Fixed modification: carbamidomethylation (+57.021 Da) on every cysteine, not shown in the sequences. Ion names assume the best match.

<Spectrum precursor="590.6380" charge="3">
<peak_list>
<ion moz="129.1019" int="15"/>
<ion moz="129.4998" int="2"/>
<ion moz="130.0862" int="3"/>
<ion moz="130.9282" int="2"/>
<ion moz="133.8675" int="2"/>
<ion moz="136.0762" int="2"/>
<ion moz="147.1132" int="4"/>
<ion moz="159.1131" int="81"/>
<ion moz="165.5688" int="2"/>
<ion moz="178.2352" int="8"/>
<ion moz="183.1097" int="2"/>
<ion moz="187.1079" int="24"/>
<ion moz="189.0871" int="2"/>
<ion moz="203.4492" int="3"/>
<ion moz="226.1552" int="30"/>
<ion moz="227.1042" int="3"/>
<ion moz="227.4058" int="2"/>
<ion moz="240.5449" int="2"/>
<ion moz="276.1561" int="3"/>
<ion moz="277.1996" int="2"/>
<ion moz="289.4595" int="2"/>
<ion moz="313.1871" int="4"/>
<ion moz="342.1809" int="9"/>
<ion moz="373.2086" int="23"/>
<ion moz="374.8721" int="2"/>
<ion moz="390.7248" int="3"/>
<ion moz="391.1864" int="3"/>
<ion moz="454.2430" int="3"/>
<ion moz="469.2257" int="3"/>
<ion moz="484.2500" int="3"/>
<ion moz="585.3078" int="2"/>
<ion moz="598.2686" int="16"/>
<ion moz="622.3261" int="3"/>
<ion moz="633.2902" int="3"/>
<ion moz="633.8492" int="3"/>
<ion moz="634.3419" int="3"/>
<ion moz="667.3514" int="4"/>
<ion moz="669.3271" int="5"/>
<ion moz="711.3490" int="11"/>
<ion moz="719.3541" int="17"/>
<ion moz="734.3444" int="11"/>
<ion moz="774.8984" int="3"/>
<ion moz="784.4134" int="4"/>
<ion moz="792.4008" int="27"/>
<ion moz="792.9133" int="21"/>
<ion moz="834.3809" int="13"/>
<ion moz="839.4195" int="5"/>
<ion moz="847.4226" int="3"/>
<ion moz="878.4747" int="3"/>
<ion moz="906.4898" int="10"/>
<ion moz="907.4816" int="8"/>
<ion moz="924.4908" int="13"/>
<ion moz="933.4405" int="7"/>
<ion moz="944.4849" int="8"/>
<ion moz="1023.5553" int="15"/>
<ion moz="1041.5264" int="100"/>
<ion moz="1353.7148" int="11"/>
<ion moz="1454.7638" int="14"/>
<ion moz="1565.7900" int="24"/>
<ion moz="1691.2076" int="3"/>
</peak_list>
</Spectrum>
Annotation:
  129.1019 y1-H2O
  130.0862 y1-NH3
  147.1132 y1
  159.1131 a2
  187.1079 b2
  189.0871 TS internal
  226.1552 PK internal
  227.1042 EP internal
  276.1561 y2
  313.1871 SPK internal
  373.2086 y3
  585.3078 y10(2+)
  633.2902 y5
  633.8492 y11(2+)
  669.3271 PPLTME internal
  719.3541 y13-NH3(2+)
  734.3444 y6
  792.4008 y14(2+)
  847.4226 y7
  944.4849 y8
  1041.5264 y9
  1353.7148 y12
  1454.7638 y13
  1565.7900 y14-H2O
Top hit: SVETSPKPPLTMEPEK
Conf.: 99%
Not ruled out: nothing close
Calculated mass: 1768.8917 Da
Matched intensity: 68%
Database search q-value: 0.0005
From protein: Dipeptidyl peptidase 3 (LOC113495042, A0A7E5VMK3)
Specificity: one end was not made by the enzyme
Order taken from the database: S1-V2, M12-E13

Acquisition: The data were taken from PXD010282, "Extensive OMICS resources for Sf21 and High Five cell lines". Species listed for the study: Spodoptera frugiperda and Trichoplusia ni. Experimental condition: strain: High Five; material: cells; extract: tryptic peptides, high pH reversed-phase prefractionated; method: MaxQuant Andromeda peak list, HCD FTMS. The proteins had been digested by trypsin. Peaks come from MaxQuant's processed lists, in which most multiply charged fragments are given as 1+.